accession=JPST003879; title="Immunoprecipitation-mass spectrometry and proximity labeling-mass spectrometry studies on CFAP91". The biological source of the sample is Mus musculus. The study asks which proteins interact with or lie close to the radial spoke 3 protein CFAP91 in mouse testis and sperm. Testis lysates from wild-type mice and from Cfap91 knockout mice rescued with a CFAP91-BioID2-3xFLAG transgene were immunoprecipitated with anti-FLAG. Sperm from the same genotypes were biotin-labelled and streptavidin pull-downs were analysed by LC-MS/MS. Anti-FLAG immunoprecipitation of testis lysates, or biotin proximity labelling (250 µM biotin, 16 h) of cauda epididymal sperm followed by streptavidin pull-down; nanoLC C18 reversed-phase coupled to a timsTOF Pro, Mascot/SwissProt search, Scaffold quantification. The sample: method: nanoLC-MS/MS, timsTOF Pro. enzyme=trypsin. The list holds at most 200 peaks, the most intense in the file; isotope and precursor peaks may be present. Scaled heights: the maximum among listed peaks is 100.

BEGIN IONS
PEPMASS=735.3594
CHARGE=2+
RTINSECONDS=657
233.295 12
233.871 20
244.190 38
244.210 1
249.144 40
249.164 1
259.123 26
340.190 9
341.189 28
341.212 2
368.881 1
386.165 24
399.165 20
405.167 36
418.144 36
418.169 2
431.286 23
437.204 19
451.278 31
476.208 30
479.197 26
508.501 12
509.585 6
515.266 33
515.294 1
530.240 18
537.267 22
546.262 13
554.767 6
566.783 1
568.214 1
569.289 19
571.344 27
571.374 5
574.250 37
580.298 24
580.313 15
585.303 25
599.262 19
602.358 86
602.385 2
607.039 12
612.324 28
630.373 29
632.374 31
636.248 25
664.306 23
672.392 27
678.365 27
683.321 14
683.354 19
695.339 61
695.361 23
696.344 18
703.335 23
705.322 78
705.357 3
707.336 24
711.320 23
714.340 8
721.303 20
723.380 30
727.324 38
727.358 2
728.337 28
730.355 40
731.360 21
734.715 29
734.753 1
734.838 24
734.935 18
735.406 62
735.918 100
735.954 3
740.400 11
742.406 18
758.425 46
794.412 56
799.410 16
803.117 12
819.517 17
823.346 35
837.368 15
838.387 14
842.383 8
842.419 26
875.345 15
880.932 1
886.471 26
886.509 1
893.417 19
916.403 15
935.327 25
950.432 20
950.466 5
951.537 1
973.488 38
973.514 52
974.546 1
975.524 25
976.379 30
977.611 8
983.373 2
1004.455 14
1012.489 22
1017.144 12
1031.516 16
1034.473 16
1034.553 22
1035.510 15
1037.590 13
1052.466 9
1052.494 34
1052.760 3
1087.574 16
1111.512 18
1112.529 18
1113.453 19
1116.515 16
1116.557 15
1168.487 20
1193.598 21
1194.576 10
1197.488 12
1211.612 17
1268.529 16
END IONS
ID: EFGYSQQC(cam)LLPK
How sure: fairly confident
Not ruled out: none
Modifications: carbamidomethylation on C8
Molecular formula: C66H100N16O20S
Share of listed intensity explained: 8%
Labelled peaks:
mz,ion
630.373,y5
758.425,y6
886.471,y7
973.514,y8
1193.598,y10
1113.453,b9
479.197,b4-H2O
983.373,b8-NH3